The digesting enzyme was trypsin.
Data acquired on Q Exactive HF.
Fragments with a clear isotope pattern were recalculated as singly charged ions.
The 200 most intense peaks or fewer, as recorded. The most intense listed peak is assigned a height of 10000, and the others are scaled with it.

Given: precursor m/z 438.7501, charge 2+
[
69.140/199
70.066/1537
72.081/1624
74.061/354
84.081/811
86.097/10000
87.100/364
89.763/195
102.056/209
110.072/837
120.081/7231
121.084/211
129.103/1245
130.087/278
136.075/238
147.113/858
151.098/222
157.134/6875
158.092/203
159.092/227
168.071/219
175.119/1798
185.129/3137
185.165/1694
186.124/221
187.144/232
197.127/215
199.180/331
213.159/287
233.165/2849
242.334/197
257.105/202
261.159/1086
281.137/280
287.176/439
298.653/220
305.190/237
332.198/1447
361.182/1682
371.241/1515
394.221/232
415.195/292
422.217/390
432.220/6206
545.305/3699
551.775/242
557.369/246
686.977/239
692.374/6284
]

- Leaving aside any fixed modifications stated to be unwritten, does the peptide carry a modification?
  Modifications to report: none.

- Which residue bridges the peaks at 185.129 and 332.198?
  Observed difference: 147.069. Matching residue: phenylalanine (F). Residue mass: 147.068.

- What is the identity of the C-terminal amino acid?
  Arginine [R].

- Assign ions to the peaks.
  [(175.119, "y1+"), (361.182, "y3+"), (432.220, "y4+"), (545.305, "y5+"), (692.374, "y6+"), (185.129, "b2+"), (332.198, "b3+"), (158.092, "y1-NH3+"), (415.195, "y4-NH3+"), (394.221, "y7-H2O++"), (157.134, "a2+"), (233.165, "internal LF-CO"), (261.159, "internal LF"), (86.097, "imm L/I"), (102.056, "imm E"), (120.081, "imm F"), (87.100, "imm L/I isotope"), (121.084, "imm F isotope")]

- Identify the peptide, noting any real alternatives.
  ALFLAGER - 98%

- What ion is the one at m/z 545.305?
  The peak at m/z 545.305 is assigned to y5+, which represents the last 5 residues (LAGER), charge 1+.